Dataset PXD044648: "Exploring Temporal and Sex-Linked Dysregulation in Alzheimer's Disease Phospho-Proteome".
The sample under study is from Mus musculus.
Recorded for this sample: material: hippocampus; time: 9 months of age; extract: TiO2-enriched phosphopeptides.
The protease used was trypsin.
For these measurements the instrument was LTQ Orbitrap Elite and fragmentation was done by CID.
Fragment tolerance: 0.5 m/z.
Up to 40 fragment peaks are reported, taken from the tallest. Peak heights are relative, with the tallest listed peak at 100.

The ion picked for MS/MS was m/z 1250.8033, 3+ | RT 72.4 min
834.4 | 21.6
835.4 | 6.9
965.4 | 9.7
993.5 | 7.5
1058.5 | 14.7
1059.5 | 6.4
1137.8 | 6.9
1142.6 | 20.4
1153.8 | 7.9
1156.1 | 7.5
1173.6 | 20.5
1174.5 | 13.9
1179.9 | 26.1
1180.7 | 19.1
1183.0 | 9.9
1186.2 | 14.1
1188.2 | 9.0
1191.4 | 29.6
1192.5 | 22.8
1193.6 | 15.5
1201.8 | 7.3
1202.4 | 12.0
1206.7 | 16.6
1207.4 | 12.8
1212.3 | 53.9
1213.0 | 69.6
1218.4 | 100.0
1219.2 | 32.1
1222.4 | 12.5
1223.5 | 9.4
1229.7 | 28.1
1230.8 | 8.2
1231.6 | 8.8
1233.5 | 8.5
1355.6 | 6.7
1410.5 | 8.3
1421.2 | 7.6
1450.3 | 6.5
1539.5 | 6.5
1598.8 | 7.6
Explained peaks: none
Best candidate: unassigned
Measured neutral mass: 3749.388 Da